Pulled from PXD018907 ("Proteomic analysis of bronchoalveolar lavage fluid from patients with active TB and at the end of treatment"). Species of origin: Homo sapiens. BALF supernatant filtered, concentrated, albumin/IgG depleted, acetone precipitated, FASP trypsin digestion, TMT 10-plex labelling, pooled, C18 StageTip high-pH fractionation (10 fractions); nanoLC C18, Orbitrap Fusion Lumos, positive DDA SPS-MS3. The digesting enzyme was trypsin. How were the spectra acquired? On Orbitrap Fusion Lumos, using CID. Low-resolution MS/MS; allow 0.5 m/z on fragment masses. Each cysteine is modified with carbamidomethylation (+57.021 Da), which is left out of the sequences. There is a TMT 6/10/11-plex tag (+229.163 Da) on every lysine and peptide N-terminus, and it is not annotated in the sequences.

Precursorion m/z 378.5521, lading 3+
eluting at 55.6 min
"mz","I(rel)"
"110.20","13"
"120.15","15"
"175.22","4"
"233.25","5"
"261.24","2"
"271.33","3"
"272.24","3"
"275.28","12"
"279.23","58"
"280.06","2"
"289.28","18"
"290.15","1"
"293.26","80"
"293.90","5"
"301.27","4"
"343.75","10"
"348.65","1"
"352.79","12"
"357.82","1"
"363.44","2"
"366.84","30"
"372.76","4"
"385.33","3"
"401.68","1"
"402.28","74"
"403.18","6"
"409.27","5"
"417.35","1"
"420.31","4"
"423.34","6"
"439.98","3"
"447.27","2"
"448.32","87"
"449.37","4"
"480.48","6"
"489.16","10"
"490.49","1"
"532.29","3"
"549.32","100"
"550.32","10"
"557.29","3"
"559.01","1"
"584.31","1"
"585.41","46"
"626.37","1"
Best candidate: AFHFLNR
Estimated probability: 0.99
Modifications: only the fixed ones
Calculated mass: 1132.6345 Da
Precursor mass error: +0.0 ppm
Bonds covered: 6 of 6
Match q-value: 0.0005
Source protein: Scavenger receptor cysteine-rich domain-containing protein DMBT1 (DMBT1, Q9UGM3)
Residues: 2346-2352
Matched peaks: [(110.20, "immonium H"), (120.15, "immonium F"), (175.22, "y1"), (275.28, "y4^2"), (289.28, "y2"), (293.26, "b3^2"), (301.27, "b1"), (343.75, "y5^2"), (366.84, "b4^2"), (385.33, "y3-17"), (402.28, "y3"), (403.18, "y3 13C"), (420.31, "a2"), (423.34, "b5^2"), (448.32, "b2"), (449.37, "b2 13C"), (480.48, "b6^2"), (549.32, "y4"), (550.32, "y4 13C"), (585.41, "b3")]